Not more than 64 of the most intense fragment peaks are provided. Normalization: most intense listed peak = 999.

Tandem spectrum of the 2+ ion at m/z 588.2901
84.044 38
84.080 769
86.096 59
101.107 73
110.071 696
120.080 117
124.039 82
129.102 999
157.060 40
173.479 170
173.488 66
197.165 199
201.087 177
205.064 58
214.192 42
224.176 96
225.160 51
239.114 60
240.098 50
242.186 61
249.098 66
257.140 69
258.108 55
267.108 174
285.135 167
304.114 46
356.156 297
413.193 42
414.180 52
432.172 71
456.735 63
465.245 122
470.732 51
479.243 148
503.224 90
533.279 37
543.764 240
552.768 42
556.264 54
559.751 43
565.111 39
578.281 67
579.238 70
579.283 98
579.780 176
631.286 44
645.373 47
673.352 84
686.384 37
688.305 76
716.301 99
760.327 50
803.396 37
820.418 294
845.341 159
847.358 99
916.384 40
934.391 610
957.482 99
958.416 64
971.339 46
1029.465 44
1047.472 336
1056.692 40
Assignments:
  356.156 y3
  503.224 y4
  631.286 y5
  760.327 y6
  847.358 y7
  934.391 y8
  1047.472 y9
  242.186 b2
  673.352 b6
  820.418 b7
  957.482 b8
  479.243 b8^2
  543.764 b9^2
  201.087 y2-H2O
  916.384 y8-H2O
  1029.465 y9-H2O
  224.176 b2-H2O
  225.160 b2-NH3
  803.396 b7-NH3
  470.732 b8-NH3^2
  101.107 a1
  214.192 a2
  579.283 precursor-H2O^2
  579.780 precursor-NH3^2
  239.114 internal-HE-CO
  240.098 internal-EQ-H2O
  249.098 internal-HE-H2O
  257.140 internal-FH-CO
  258.108 internal-EQ
  267.108 internal-HE
  285.135 internal-FH
  304.114 internal-SSE
  413.193 internal-QFH
  414.180 internal-FHE
  432.172 internal-SSEQ
  84.044 imm. E-H2O
  84.080 imm. K-NH3
  86.096 imm. L/I
  110.071 imm. H
  120.080 imm. F
Sequence: KLSSEQFHEA - secure
Formula: C51H78N14O18
Calculated monoisotopic mass: 1174.5619 Da
Precursor error: +3.2 ppm
Matched intensity: 68%
Cleavages seen: 9 of 9
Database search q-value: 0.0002
Species: Homo sapiens
Observed mass: 1174.566 Da
Order taken from the database: none

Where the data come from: The sample was prepared from Homo sapiens. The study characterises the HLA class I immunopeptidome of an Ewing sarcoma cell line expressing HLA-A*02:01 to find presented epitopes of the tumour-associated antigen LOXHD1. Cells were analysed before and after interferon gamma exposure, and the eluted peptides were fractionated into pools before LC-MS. Recorded for this sample: run type: fraction series; strain: SK-N-MC expressing HLA-A*02:01; material: cells; health: Ewing sarcoma; treatment: interferon gamma; dose: 100 IU/mL; time: 24 h; extract: HLA class I peptides (bb7.2 immunoprecipitation); fraction: 2. The workflow contained no protease digestion step. Instrument: Orbitrap Fusion (fragmentation by HCD).